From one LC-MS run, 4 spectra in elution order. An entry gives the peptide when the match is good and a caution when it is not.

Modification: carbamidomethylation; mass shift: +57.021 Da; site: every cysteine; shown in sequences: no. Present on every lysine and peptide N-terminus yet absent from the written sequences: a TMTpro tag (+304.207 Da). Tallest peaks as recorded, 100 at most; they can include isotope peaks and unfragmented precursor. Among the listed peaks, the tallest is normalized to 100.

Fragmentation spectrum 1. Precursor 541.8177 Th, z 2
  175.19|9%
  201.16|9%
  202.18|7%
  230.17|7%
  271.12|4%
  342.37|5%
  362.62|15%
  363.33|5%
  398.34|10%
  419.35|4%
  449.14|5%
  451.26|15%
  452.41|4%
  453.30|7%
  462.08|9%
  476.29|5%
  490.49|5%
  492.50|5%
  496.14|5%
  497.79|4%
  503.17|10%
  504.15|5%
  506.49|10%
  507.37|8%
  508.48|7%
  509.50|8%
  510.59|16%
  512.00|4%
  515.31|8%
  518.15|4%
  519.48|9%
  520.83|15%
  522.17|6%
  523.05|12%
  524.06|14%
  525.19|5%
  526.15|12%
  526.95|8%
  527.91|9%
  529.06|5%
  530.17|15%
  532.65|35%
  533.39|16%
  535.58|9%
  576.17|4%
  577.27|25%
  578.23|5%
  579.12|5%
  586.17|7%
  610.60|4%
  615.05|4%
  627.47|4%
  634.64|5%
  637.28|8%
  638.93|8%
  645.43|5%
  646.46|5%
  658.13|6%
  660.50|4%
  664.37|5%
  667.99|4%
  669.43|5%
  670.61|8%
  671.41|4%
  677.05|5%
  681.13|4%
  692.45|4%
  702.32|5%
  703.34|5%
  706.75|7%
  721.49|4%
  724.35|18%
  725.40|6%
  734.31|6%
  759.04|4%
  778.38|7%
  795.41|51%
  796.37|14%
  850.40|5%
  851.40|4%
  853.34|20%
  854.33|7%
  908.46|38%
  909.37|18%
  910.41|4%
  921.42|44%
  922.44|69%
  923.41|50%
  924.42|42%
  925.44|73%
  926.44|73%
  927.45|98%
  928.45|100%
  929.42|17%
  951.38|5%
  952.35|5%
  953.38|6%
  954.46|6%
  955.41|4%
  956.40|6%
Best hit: GSQFAIR
ID confidence: 90%
Elemental formula: C42[13C]7H80N12[15N]2O13
Measured neutral mass: 1081.621 Da
Fragment assignments: {"175.19": "y1", "271.12": "y2-NH3", "449.14": "b2", "532.65": "precursor-H2O++", "577.27": "b3", "578.23": "b3 isotope", "724.35": "b4", "725.40": "b4 isotope", "778.38": "b5-NH3", "795.41": "b5", "796.37": "b5 isotope", "908.46": "b6", "909.37": "b6 isotope"}

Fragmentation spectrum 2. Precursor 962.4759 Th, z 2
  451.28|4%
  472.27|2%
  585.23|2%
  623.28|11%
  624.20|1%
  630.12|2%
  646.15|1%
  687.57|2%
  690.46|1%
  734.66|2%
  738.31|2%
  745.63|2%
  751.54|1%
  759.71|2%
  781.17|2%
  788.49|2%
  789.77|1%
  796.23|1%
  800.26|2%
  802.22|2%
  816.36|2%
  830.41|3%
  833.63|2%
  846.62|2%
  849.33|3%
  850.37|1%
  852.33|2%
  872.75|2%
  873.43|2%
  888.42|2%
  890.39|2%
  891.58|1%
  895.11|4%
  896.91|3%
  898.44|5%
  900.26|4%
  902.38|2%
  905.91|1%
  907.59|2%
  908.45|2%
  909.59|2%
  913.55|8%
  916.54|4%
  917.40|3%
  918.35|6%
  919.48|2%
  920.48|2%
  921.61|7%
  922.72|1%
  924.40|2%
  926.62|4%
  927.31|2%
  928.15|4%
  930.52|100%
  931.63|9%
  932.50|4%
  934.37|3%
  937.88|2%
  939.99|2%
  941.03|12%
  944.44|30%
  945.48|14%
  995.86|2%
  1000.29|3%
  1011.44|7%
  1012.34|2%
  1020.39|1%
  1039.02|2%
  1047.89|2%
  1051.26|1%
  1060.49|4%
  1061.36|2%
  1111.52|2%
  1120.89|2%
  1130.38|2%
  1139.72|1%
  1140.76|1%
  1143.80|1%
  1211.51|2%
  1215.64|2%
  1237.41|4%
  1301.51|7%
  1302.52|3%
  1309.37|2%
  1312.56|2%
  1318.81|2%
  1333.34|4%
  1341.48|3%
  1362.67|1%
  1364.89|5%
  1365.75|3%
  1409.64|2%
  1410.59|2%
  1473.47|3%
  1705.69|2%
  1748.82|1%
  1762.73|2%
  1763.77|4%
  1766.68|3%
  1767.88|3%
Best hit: CM(ox)TTVSWDGDK
ID confidence: 90%
Elemental formula: C69[13C]14H132N16[15N]4O27S2
Measured neutral mass: 1922.937 Da
Fragment assignments: {"451.28": "y1", "623.28": "y3", "624.20": "y3 isotope", "738.31": "y4", "1000.29": "b6", "1011.44": "y6", "1012.34": "y6 isotope", "1301.51": "b8", "1302.52": "b8 isotope", "1473.47": "b10"}

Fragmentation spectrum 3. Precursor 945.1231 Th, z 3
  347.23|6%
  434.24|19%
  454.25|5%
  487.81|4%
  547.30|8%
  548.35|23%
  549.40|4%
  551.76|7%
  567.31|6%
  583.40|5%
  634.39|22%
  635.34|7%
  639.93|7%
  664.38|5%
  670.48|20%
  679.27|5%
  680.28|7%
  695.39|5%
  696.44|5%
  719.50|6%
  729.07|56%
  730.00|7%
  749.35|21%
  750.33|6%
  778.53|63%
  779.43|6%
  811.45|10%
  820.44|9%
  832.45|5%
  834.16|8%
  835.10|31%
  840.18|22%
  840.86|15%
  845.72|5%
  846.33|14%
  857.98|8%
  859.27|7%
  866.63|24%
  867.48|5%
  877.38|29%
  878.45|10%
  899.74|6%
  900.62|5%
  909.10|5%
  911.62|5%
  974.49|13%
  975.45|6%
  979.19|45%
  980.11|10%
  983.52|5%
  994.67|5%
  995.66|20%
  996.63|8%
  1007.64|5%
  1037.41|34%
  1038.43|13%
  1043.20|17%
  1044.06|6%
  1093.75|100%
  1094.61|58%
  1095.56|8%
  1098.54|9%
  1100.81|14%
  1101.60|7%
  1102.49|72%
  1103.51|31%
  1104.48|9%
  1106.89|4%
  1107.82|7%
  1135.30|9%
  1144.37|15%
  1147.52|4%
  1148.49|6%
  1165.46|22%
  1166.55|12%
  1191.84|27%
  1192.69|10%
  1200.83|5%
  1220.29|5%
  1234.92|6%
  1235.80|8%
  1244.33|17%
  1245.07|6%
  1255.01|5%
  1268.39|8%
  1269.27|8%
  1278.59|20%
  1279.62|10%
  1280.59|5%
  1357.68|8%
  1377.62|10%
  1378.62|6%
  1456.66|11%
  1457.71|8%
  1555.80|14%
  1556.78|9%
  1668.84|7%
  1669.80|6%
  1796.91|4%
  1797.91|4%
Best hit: VMEM(ox)YQPSAVVLQCGADSLSGDR
ID confidence: 75%
Not ruled out: VM(ox)EMYQPSAVVLQCGADSLSGDR (25%)
Localization is not certain.
Measured neutral mass: 2832.347 Da
Fragment assignments (best match): {"347.23": "y3", "434.24": "y4", "547.30": "y5", "583.40": "y11++", "634.39": "y6", "635.34": "y6 isotope", "639.93": "y12++", "664.38": "b3", "680.28": "y13-H2O++", "729.07": "b10++", "749.35": "y7", "750.33": "y7 isotope", "778.53": "b11++", "811.45": "b4", "820.44": "y8", "835.10": "b12++", "866.63": "y17++", "877.38": "y9", "878.45": "y9 isotope", "974.49": "b5", "975.45": "b5 isotope", "979.19": "b14++", "1007.64": "b15++", "1037.41": "y10", "1038.43": "y10 isotope", "1043.20": "b16++", "1100.81": "b17++", "1102.49": "b6", "1103.51": "b6 isotope", "1135.30": "b18-H2O++", "1144.37": "b18++", "1147.52": "y11-H2O", "1148.49": "y11-NH3", "1165.46": "y11", "1166.55": "y11 isotope", "1191.84": "b19-H2O++", "1244.33": "b20++", "1278.59": "y12", "1279.62": "y12 isotope", "1357.68": "b9", "1377.62": "y13", "1378.62": "y13 isotope", "1456.66": "b10", "1457.71": "b10 isotope", "1555.80": "b11", "1556.78": "b11 isotope", "1668.84": "b12", "1669.80": "b12 isotope", "1796.91": "b13", "1797.91": "b13 isotope"}

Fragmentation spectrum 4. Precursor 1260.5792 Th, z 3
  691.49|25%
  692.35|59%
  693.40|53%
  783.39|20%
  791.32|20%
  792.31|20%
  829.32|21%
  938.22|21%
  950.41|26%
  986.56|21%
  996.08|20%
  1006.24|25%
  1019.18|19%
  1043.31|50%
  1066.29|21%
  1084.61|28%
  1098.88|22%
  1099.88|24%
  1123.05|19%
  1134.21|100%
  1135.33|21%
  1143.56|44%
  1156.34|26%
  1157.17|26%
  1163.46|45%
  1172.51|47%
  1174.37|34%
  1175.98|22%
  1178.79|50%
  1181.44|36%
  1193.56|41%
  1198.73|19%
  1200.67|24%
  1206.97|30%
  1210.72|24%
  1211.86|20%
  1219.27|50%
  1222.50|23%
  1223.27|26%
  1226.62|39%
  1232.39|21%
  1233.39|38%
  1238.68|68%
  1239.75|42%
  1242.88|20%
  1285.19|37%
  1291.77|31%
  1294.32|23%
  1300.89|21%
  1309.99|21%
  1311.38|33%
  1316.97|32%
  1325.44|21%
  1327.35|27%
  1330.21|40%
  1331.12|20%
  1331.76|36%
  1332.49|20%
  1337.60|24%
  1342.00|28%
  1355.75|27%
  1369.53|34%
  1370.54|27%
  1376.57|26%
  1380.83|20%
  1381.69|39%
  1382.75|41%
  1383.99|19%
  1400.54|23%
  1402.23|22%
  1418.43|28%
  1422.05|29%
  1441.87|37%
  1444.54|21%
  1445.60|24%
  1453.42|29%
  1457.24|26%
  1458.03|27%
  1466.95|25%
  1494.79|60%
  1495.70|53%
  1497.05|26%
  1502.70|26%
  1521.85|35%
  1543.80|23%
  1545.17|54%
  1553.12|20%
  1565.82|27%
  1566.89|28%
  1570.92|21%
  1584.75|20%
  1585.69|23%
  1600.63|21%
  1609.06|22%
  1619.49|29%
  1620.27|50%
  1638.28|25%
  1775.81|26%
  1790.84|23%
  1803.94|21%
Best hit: SEEDDQFIILACDGIWDVMGNEELCDFVR
ID confidence: 90%
Elemental formula: C157[13C]7H248N38[15N]2O56S3
Measured neutral mass: 3778.716 Da
Fragment assignments: {"792.31": "y13++ or y6-NH3", "1006.24": "b15++", "1143.56": "y19++", "1181.44": "y9", "1238.68": "y10", "1239.75": "y10 isotope", "1369.53": "y11", "1370.54": "y11 isotope", "1381.69": "b9", "1382.75": "b9 isotope", "1494.79": "b10", "1495.70": "b10 isotope", "1565.82": "b11 or y26++"}

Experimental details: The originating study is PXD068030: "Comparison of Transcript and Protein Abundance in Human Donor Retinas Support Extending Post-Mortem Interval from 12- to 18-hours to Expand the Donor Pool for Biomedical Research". Taxonomy: Homo sapiens. The study tested whether extending the post-mortem interval from 12 to 18 hours changes transcript and protein abundance in human donor retinas. Paired eyes from 7 donors were used: the right eye retina was preserved at 12 hours and the left eye at 18 hours. Proteins were measured by TMTpro 16-plex quantitative proteomics, with all samples in one multiplex split into high-pH fractions. The sample: material: retina (macular punch inferior to fovea); mixed in multiplex: post-mortem interval 12 h and 18 h, 7 donors; fraction: high pH fraction 23% acetonitrile. The digest was prepared with trypsin. Instrument: Orbitrap Eclipse (fragmentation by CID). The fragment scans are low resolution (about ±0.5 m/z).